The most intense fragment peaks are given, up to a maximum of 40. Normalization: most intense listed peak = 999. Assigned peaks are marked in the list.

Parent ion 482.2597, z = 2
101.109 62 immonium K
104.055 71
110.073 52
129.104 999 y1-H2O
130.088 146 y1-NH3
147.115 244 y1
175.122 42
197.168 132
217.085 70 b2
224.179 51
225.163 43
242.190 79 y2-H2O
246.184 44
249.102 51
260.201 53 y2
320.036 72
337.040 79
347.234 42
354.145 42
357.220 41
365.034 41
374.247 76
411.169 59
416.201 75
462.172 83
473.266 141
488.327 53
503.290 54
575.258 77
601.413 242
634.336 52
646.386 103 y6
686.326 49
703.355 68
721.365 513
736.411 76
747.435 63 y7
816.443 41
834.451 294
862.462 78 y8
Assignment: TDTGEVTIK (possible, 45%) or TN[+0.9840]TGELTVK (possible, 45%)
Measured neutral mass: 962.505 Da

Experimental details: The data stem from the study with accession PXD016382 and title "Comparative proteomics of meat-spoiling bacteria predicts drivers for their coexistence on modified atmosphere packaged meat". The digestion used trypsin. The measurements used Q Exactive HF-X as the mass spectrometer and HCD for fragmentation.